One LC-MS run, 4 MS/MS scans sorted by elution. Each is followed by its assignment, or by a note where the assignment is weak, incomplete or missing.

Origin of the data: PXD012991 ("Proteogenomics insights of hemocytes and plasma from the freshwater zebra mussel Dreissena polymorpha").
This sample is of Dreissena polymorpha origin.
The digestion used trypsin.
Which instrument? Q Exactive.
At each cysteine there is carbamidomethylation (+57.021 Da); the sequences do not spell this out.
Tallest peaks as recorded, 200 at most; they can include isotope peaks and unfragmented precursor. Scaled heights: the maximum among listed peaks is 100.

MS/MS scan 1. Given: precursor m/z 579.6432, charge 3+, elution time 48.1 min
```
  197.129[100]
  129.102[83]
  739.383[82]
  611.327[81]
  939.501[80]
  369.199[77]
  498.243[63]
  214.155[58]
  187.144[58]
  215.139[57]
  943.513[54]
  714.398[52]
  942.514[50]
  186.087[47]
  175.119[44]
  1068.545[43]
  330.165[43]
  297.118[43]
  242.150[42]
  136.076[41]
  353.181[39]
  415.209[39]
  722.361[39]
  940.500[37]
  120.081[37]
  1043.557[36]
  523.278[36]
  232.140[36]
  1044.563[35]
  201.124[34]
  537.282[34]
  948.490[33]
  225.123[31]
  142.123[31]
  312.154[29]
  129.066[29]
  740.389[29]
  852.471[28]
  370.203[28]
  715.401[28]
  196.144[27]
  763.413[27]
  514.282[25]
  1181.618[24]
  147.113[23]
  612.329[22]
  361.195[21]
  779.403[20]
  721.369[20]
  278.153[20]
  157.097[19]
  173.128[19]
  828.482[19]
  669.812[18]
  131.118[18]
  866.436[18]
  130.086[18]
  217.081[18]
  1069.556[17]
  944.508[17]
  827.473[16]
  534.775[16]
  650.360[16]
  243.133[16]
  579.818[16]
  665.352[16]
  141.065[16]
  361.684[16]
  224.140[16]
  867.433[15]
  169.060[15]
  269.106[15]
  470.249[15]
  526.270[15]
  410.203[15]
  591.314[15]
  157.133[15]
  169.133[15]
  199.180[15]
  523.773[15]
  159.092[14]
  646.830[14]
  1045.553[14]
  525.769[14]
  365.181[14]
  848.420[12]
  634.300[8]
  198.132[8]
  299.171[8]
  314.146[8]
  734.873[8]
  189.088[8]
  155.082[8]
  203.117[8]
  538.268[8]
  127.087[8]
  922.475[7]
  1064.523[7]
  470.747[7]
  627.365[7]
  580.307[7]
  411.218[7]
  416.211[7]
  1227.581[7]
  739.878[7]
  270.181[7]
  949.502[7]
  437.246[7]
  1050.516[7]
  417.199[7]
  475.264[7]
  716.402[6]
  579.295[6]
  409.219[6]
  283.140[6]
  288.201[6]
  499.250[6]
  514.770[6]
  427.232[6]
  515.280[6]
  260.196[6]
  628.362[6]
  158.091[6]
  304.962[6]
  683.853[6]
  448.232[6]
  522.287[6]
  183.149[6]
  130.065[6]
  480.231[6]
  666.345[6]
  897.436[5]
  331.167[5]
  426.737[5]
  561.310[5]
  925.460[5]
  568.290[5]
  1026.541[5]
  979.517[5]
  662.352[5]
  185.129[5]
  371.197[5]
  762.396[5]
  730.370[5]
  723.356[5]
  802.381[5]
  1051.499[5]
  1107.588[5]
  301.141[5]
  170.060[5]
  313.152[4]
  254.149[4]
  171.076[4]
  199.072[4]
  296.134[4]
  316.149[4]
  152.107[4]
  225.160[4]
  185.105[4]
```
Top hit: QLQGQLESLQLEHGR isolated at M+1
Assignment confidence: 99%
Elemental formula: C73H122N24O25 | Calculated monoisotopic mass: 1734.9013 Da | Protein match: General vesicular transport factor p115 (DPMN_035638, A0A9D4M7N3) | Order not shown by the fragments: Q1-L2
What each peak is:
ion	m/z
y1	175.12
y2	232.14
y3	369.20
y3++	185.11
y4	498.24
y5	611.33
y6	739.38
y7	852.47
y7++	426.74
y8	939.50
y8++	470.25
y9	1068.55
y9++	534.78
y10	1181.62
y10++	591.31
y12++	683.85
b2	242.15
b4	427.23
y1-NH3	158.09
y4-H2O	480.23
y6-H2O	721.37
y6-NH3	722.36
y6-H2O++	361.20
y6-NH3++	361.68
y8-NH3	922.48
y9-H2O++	525.77
y11-NH3++	646.83
b2-H2O	224.14
b2-NH3	225.12
b3-NH3	353.18
b4-H2O	409.22
b4-NH3	410.20
b5-H2O	537.28
b5-NH3	538.27
b6-H2O	650.36
b7-H2O	779.40
b8-H2O	866.44
b9-H2O	979.52
b10-H2O	1107.59
a2	214.16
internal-SL-CO	173.13
internal-QG	186.09
internal-ES-CO	189.09
internal-ES-H2O	199.07
internal-SL	201.12
internal-LE-CO	215.14
internal-ES	217.08
internal-LE	243.13
internal-LQG	299.17
internal-LES-H2O	312.15
internal-QGQ	314.15
internal-LES	330.17
internal-LES 13C	331.17
y3 13C	370.20
y8++ 13C	470.75
y4 13C	499.25
y9-H2O++ 13C	526.27
y5 13C	612.33
y6 13C	740.39
b8-H2O 13C	867.43
y8 13C	940.50
y9 13C	1069.56

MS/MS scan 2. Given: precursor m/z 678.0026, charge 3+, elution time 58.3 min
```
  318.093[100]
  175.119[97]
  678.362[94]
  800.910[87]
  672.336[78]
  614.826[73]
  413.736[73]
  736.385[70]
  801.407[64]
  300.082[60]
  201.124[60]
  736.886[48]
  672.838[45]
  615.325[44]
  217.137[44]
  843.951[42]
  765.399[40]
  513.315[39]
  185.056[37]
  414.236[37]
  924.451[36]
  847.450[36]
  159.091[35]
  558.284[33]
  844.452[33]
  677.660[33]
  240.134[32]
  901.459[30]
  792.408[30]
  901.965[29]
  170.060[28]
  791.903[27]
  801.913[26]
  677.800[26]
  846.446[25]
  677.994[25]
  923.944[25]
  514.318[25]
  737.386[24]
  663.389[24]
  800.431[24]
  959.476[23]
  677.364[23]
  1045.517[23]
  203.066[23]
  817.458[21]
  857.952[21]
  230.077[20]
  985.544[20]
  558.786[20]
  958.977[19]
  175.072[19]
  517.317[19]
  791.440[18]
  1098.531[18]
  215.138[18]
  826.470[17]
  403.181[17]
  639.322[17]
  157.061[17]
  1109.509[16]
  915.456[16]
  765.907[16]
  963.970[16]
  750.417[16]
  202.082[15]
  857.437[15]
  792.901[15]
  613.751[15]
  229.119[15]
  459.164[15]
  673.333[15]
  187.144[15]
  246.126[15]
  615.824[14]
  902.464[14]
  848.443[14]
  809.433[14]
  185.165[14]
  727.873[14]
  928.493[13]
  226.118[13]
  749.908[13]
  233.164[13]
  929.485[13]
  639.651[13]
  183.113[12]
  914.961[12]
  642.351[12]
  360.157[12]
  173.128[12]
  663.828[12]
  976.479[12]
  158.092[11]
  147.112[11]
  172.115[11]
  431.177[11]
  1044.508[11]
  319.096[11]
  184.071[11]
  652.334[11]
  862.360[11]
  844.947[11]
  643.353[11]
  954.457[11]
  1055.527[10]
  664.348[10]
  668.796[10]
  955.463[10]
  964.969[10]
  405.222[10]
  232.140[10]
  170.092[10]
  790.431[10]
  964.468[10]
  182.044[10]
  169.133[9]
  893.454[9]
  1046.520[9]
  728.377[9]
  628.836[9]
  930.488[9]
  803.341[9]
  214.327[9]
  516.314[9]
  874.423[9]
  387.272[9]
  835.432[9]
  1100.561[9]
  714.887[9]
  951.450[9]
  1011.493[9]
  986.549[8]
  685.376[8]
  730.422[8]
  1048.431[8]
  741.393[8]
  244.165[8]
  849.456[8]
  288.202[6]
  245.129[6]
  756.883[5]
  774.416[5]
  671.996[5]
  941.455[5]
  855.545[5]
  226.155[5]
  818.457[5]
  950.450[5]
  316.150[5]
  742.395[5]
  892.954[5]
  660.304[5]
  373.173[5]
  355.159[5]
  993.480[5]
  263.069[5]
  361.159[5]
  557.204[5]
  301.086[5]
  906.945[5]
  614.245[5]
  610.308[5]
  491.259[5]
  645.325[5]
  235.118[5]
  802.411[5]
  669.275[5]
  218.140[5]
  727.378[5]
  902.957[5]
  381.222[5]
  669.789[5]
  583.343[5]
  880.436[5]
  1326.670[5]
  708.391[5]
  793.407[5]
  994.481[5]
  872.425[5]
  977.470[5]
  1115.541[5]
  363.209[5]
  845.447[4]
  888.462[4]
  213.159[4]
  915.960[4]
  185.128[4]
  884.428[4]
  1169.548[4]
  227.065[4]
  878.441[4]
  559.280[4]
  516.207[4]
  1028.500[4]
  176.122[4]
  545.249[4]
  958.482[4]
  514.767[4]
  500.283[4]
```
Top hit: NDDSTATRLEHQFELVR isolated at M+1
Assignment confidence: 99%
Elemental formula: C85H135N27O31 | Calculated monoisotopic mass: 2029.9817 Da | Order not shown by the fragments: A6-E10, L15-V16
What each peak is:
ion	m/z
y1	175.12
y3	387.27
y4	516.31
y5	663.39
y6	791.44
y7	928.49
y12++	749.91
y13++	800.43
y14++	843.95
y15++	901.46
y16++	958.98
y16+++	639.65
b2	230.08
y1-NH3	158.09
y6-NH3	774.42
y12-NH3++	741.39
y14-NH3++	835.43
y15-NH3++	892.95
a2	202.08
precursor-NH3+++	672.00
y1 13C	176.12
y4 13C	517.32
precursor-NH3+++ 13C	672.34
y14++ 13C	844.45
y14++ 13C2	844.95
y14++ 13C3	845.45
y15-NH3++ 13C	893.45
y15++ 13C	901.97
y15++ 13C2	902.46
y16++ 13C	959.48

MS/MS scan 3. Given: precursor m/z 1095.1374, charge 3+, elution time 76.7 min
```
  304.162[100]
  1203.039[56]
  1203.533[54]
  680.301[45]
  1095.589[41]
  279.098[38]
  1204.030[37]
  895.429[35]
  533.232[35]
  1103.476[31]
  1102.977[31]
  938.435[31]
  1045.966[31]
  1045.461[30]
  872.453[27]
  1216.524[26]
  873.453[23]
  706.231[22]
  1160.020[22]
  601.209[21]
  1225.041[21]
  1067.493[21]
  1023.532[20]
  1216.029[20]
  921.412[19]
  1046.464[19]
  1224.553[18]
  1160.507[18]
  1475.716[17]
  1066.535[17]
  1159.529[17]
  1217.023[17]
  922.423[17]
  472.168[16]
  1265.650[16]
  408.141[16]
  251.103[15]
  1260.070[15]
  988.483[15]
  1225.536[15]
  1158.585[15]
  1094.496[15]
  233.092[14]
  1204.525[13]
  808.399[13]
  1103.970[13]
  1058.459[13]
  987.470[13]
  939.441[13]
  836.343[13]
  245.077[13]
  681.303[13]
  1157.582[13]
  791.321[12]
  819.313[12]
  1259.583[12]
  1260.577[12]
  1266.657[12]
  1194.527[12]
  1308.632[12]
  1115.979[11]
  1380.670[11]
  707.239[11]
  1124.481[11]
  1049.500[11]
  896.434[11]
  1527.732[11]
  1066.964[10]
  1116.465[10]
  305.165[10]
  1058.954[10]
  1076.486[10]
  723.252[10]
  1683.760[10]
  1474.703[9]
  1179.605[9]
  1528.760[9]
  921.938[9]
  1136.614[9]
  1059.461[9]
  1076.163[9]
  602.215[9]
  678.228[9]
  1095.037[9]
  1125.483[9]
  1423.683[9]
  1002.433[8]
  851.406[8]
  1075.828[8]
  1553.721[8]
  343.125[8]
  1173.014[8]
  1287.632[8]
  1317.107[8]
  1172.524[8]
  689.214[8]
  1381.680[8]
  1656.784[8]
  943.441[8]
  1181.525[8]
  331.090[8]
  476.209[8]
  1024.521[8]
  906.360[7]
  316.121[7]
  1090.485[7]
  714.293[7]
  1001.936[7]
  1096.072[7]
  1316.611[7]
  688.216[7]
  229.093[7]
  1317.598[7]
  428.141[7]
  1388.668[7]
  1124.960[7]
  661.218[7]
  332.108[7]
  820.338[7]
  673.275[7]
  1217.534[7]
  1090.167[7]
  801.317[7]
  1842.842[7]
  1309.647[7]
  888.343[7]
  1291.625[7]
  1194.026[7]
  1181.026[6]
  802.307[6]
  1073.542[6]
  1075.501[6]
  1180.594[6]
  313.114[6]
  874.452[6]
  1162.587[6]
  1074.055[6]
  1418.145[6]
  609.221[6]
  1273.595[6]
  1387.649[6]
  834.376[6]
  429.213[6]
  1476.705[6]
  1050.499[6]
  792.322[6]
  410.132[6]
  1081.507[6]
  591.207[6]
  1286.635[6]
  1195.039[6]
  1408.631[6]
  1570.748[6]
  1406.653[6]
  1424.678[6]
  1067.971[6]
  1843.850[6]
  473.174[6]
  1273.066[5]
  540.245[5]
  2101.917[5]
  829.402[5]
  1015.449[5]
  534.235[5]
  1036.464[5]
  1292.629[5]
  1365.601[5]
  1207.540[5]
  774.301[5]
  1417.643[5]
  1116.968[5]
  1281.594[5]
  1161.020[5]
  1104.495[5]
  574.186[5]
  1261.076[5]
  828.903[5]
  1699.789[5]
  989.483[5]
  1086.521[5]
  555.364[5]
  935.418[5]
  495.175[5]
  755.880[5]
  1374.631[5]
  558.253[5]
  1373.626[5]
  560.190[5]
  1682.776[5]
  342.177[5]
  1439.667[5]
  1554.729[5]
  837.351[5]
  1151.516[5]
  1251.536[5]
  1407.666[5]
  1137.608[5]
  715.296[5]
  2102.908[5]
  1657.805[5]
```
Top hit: not identified

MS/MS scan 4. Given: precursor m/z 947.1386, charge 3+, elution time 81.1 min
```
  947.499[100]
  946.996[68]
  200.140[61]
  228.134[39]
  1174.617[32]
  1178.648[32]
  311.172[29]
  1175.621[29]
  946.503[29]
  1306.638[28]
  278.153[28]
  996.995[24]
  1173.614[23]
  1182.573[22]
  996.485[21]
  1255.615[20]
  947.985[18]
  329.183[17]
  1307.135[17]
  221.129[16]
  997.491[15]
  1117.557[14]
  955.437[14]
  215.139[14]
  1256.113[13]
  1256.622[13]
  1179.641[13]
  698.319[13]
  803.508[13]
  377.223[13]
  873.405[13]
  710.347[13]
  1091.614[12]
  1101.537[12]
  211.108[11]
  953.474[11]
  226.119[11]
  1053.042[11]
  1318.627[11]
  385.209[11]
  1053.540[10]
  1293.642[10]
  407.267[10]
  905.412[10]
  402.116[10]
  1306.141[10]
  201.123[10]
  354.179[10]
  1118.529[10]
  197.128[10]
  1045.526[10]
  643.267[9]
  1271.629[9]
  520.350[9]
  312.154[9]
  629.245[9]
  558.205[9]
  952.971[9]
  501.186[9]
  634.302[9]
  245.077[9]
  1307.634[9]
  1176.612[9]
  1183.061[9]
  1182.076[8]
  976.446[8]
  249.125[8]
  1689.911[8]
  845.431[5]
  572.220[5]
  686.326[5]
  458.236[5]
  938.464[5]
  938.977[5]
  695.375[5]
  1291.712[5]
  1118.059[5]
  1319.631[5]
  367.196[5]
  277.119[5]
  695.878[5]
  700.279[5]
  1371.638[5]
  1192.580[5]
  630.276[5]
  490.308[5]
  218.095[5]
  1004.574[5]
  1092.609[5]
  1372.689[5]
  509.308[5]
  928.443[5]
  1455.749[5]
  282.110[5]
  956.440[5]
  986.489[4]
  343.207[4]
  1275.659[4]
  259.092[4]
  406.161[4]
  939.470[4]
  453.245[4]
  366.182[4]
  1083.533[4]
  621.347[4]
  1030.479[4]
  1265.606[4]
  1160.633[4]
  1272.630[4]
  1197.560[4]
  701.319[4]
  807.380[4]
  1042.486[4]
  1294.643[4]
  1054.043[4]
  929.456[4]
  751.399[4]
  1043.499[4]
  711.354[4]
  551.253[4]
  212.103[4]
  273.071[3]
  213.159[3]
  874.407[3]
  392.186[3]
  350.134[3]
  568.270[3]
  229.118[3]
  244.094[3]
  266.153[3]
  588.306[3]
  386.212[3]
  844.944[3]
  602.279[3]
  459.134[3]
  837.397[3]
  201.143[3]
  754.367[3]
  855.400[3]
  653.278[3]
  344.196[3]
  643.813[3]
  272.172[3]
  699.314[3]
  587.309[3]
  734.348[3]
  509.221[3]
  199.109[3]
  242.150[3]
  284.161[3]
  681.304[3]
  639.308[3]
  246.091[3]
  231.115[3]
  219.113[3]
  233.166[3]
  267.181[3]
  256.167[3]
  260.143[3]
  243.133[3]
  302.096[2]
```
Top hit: NLTFEEISSETRLPENEVEMLVMK isolated at M+1
Assignment confidence: 99%
Elemental formula: C122H200N30O43S2 | Calculated monoisotopic mass: 2837.3827 Da | Protein match: 26S proteasome non-ATPase regulatory subunit 13 (DPMN_040898, A0A9D4CXK3) | Order not shown by the fragments: N1-L2, S9-E10, T11-L13, P14-E19, M23-K24
What each peak is:
ion	m/z
y2	278.15
y3	377.22
y4	490.31
y5	621.35
y5++	311.17
y11	1318.63
y14++	844.94
y16++	952.97
y17++	996.49
y18++	1053.04
y19++	1117.56
y20++	1182.08
y21++	1255.62
y22++	1306.14
b2	228.13
b3	329.18
b6	734.35
y2-H2O	260.14
b2-NH3	211.11
b3-NH3	312.15
b4-H2O	458.24
a2	200.14
internal-FEE	406.16
a2 13C	201.14
y16++ 13C	953.47
y17++ 13C	997.00
y17++ 13C2	997.49
y18++ 13C	1053.54
y18++ 13C2	1054.04
y19++ 13C	1118.06
y20++ 13C	1182.57
y21++ 13C	1256.11
y21++ 13C2	1256.62
y22++ 13C	1306.64
y22++ 13C2	1307.14
y22++ 13C3	1307.63
y11 13C	1319.63